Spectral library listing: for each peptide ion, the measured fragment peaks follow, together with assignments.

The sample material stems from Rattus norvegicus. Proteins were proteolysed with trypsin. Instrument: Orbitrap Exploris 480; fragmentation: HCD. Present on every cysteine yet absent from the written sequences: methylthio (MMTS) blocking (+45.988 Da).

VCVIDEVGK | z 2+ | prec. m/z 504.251
157.133 [999]  823.456 [616]  710.371 [450]  221.078 [387](a2)  185.128 [375]
759.423 [336](y7)  660.357 [282](y6)  249.073 [281](b2)  908.421 [238](y8)  547.270 [163](y5)
319.198 [137]  595.346 [130]  237.135 [126]  147.113 [124](y1)  204.134 [112](y2)
129.102 [107](y1-H2O)  235.093 [107]  120.081 [95]  392.182 [94]  173.074 [89]
136.076 [82]  552.755 [74]  303.202 [71](y3)  457.231 [71](VIDE internal)  432.293 [67]
248.160 [64]  745.412 [61]  110.071 [60]  639.297 [60]  229.119 [55]
358.160 [55](IDE internal)  130.086 [55](y1-NH3)  183.149 [53]  219.149 [49]  218.150 [47]
646.340 [44]  805.448 [44]  463.221 [43]  263.089 [40]  348.144 [39](b3)
How sure: 0.99

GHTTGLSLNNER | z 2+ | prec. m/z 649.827
195.088 [999](b2)  1104.563 [719](y10)  719.372 [713]  1003.516 [526](y9)  640.821 [371](parent-H2O++)
902.469 [309](y8)  296.135 [283](b3)  632.308 [269]  263.069 [240]  732.362 [234](y6)
178.061 [192]  167.093 [183](a2)  1086.557 [165](y10-H2O)  234.098 [109]  1036.495 [95]
949.465 [86]  278.125 [83](b3-H2O)  110.071 [76](H immonium)  175.119 [74](y1)  622.317 [74]
845.445 [73](y7)  362.204 [67]  350.101 [65]  623.309 [64]  433.139 [61]
199.071 [59]  848.409 [55]  645.331 [55](y5)  532.249 [54](y4)  217.063 [53]
379.172 [51](b4-H2O)  830.400 [50]  567.290 [48](b6)  701.357 [44]  617.786 [42]
621.314 [41](y11++)  562.182 [41]  985.509 [40](y9-H2O)  591.277 [39]  631.812 [39]
How sure: 0.99

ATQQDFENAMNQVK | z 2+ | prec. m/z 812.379
1195.542 [999](y10)  804.403 [714](y7)  933.447 [711](y8)  1080.515 [677](y9)  1323.600 [639](y11)
717.327 [486](y12-H2O++)  283.140 [449](b3-H2O)  488.283 [412](y4)  619.323 [410](y5)  1306.575 [379](y11-NH3)
155.081 [368](b2-H2O)  690.362 [365](y6)  147.113 [331](y1)  257.124 [281](QQ internal)  355.124 [260]
240.098 [247]  246.181 [232](y2)  1067.468 [225]  173.092 [202](b2)  145.097 [188](a2)
185.165 [184]  230.114 [165](TQ internal)  544.238 [163](b5)  120.081 [148](F immonium)  318.177 [146]
374.240 [144](y3)  1434.636 [138](y12-NH3)  708.815 [137]  916.426 [137](y8-NH3)  429.209 [135](b4)
130.086 [134](y1-NH3)  938.426 [128]  301.150 [125](b3)  1411.641 [125]  1253.568 [123]
1178.518 [120](y10-NH3)  372.150 [119](QQD internal)  212.103 [117](TQ-H2O internal)  146.092 [117]  787.376 [115](y7-NH3)
How sure: 0.99

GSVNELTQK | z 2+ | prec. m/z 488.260
732.388 [999](y6)  129.102 [401](y1-H2O)  147.113 [358](y1)  618.346 [302](y5)  226.119 [295](b3-H2O)
376.218 [290](y3)  110.071 [274]  715.361 [210](y6-NH3)  246.156 [180]  831.459 [176](y7)
145.060 [174](b2)  130.086 [171](y1-NH3)  682.329 [135]  159.113 [135](SV-CO internal)  478.722 [135]
244.093 [130](NE internal)  117.066 [124](a2)  275.172 [120](y2)  242.149 [115]  402.744 [102]
341.667 [101]  120.081 [90]  175.119 [90]  214.119 [87](VN internal)  863.369 [84]
456.735 [82]  600.336 [77](y5-H2O)  258.144 [74](y2-NH3)  244.166 [73]  847.451 [68]
246.182 [67]  198.124 [66]  230.115 [66](TQ internal)  357.177 [66](NEL internal)  647.300 [65]
171.113 [62]  743.364 [62]  187.108 [61](SV internal)  143.118 [60]  479.247 [59]
How sure: 0.99